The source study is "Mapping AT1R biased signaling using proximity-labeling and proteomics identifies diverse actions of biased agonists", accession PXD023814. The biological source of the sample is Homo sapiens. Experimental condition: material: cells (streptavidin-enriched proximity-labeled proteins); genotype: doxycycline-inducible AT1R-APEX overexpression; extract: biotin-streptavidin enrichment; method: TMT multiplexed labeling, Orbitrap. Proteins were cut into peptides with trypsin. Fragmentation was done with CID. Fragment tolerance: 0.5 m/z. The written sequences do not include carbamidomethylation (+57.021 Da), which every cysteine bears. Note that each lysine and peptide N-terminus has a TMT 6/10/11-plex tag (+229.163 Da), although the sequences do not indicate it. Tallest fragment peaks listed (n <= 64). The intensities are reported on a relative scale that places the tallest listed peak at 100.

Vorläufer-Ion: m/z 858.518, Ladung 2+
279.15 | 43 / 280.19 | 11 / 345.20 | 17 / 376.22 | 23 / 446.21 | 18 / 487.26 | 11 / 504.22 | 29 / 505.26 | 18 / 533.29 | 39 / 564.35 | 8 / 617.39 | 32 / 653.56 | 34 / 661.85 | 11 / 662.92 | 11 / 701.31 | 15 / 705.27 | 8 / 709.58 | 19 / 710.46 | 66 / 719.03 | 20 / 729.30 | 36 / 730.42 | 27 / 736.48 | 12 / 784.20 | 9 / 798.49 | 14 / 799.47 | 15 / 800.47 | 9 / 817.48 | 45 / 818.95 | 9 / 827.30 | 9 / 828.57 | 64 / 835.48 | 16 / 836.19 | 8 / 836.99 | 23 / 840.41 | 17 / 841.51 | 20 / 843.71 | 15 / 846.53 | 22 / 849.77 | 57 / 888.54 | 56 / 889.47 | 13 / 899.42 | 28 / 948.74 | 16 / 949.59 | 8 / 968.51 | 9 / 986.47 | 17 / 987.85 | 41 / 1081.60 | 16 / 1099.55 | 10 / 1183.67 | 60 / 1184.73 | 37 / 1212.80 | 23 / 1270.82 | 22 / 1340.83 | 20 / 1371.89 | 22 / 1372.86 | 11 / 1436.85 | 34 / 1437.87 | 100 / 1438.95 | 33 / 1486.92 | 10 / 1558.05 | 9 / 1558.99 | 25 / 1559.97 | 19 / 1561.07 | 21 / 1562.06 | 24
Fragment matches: 376.22 y1 | 504.22 y2 | 617.39 y3 | 730.42 y4 | 817.48 y5 | 888.54 y6 | 1183.67 y9 | 1270.82 y10 | 1371.89 y11 | 345.20 b1 | 446.21 b2 | 533.29 b3 | 729.30 b5 | 828.57 b6 | 899.42 b7 | 986.47 b8 | 1099.55 b9 | 1340.83 b11 | 487.26 y2-NH3 | 799.47 y5-H2O | 968.51 b8-H2O | 1081.60 b9-H2O | 701.31 a5 | 849.77 prec-H2O++ | 889.47 y6 isotope | 1184.73 y9 isotope | 1372.86 y11 isotope
Putative IDs:
1. DTSPVVASLLQK (confidence 0.99)
Modified residues: only the fixed ones
Elemental formula: C71[13C]8H136N16[15N]2O23
Intensity explained: 49%
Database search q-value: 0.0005
Organism: Homo sapiens
Observed mass: 1715.021 Da
Stretches of unproven order: P4-V5